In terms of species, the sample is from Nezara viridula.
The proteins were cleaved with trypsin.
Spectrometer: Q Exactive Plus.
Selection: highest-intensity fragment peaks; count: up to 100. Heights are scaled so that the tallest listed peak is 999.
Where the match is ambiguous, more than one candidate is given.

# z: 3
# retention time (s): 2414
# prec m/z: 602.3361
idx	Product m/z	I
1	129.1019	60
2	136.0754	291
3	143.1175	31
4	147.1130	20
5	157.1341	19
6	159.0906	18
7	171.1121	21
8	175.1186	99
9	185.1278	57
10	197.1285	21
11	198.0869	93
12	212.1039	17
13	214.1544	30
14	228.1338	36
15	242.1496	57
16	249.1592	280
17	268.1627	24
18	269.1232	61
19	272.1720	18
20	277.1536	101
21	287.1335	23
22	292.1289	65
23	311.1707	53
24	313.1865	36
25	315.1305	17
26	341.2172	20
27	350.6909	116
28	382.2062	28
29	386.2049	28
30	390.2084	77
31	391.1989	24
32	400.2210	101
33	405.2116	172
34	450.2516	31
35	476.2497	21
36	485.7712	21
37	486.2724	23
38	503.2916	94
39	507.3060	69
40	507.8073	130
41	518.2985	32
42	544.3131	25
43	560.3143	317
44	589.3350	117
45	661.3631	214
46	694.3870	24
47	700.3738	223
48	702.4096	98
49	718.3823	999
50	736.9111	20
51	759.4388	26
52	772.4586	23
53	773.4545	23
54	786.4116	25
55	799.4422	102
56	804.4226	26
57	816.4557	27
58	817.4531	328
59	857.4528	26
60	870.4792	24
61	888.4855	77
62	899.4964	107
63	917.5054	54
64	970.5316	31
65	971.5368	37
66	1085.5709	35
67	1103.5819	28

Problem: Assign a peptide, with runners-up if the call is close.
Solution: LYQLALGGTAVGTGLNTR
Confidence: confident, 99%

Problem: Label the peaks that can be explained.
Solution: y7 = 718.3823, y8 = 817.4531, y5 = 560.3143, immonium Y = 136.0754, a2 = 249.1592, y7-H2O = 700.3738, y6 = 661.3631, b3 = 405.2116, b5 = 589.3350, y7-H2O++ = 350.6909, b9-H2O = 899.4964, y8-H2O++ = 400.2210, b2 = 277.1536, y1 = 175.1186, b6 = 702.4096, y4 = 503.2916, y3 = 390.2084, y9 = 888.4855, int YQ = 292.1289, int QL = 242.1496, int LA = 185.1278, b9 = 917.5054, b10-H2O iso1 = 971.5368, int LN = 228.1338, int QLA = 313.1865, y12-H2O = 1085.5709, b4 = 518.2985, b10-H2O = 970.5316, int LG-CO = 143.1175, int QL-CO = 214.1544, int TGLN = 386.2049, y12 = 1103.5819, b8 = 816.4557, b7 = 759.4388, y9-H2O = 870.4792, int GGTA = 287.1335, int LG = 171.1121, int YQLA = 476.2497, int LA-CO = 157.1341

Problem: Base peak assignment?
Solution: mz=718.3823; ion=y7; description=the last 7 residues (GTGLNTR), charge 1+

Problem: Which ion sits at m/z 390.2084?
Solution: The peak at m/z 390.2084 is assigned to y3, which represents the last 3 residues (NTR), charge 1+.

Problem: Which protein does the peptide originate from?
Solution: fumarate hydratase (NEZAVI_LOCUS10569, A0A9P0MR44), residues 265 to 282.